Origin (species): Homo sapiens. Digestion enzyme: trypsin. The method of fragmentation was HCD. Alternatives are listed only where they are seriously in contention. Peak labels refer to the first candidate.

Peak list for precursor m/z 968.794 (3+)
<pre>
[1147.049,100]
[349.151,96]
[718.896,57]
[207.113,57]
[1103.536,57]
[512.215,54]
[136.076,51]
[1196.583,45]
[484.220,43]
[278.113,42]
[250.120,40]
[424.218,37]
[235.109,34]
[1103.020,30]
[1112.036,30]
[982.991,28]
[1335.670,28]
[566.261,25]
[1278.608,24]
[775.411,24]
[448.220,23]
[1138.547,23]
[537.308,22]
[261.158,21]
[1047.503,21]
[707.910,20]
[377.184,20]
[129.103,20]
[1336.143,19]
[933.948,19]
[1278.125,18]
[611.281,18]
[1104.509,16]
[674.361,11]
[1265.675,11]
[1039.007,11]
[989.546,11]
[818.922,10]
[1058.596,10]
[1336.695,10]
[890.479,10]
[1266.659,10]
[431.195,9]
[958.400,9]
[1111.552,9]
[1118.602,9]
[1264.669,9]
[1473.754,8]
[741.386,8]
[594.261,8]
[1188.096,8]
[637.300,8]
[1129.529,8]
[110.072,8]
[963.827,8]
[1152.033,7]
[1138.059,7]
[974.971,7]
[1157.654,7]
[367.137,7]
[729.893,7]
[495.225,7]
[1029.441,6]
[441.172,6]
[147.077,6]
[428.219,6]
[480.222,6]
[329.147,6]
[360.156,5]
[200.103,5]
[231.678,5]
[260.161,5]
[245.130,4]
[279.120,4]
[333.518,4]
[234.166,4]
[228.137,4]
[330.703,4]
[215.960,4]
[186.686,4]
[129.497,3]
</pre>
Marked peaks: [(261.16, "y2 +NK"), (424.22, "y3 +Y"), (537.31, "y4 +I"), (674.36, "y5 +H"), (775.41, "y6 +T"), (989.55, "y8 +TL"), (1264.67, "y10 +FQ"), (982.99, "y16^2"), (1047.50, "y17^2 +E"), (1147.05, "y19^2 +AQ"), (1196.58, "y20^2 +V"), (1278.13, "y21^2 +Y"), (235.11, "b2 +AY"), (349.15, "b3 +N"), (512.22, "b4 +Y"), (611.28, "b5 +V"), (129.10, "y1-H2O"), (1103.02, "y18-NH3^2"), (1138.06, "y19-H2O^2"), (1138.55, "y19-NH3^2"), (594.26, "b5-NH3"), (207.11, "a2"), (484.22, "a4"), (200.10, "int. AQ"), (250.12, "int. YN-CO"), (278.11, "int. YN"), (329.15, "int. AQE"), (377.18, "int. NYV"), (448.22, "int. NYVA"), (110.07, "H immonium"), (136.08, "Y immonium"), (1265.68, "y10+i")]
Sequences that fit: {"AYNYVAQEVDDYHAFQTLTHIYNK at M+1": "probable, 90%"}
Modifications: none
Monoisotopic mass: 2902.3562 Da
Explained intensity: 63%
Bond coverage: 13 of 23
Observed mass: 2903.360 Da (M+1 peak)